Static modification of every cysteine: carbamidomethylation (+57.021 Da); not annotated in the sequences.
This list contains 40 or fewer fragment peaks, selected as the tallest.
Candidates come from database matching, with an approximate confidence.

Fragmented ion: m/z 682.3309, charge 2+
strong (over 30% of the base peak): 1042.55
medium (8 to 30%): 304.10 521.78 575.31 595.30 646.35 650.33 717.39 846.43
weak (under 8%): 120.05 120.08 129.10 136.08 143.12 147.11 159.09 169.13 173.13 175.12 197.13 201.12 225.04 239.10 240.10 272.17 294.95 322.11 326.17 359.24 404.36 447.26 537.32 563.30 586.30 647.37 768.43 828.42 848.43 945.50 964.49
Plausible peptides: {"SSM[Oxidation]PVEAASEALR": "99%"}
Calculated monoisotopic mass: 1362.6449 Da | Cleavages seen: 9 of 12
What each peak is:
169.13: internal PV-CO
175.12: y(1)
197.13: internal PV
304.10: b(3)-H2O
322.11: b(3)
326.17: internal PVE
359.24: y(3)
521.78: y(10) 2+
563.30: y(11)-CH4SO 2+
575.31: y(5)
586.30: y(11)-H2O 2+
595.30: y(11) 2+
646.35: y(6)
650.33: parent-CH4SO 2+
717.39: y(7)
828.42: y(8)-H2O
846.43: y(8)
945.50: y(9)
1042.55: y(10)

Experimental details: This sample is of Homo sapiens origin. The enzyme used for digestion was trypsin. Which fragmentation method? HCD.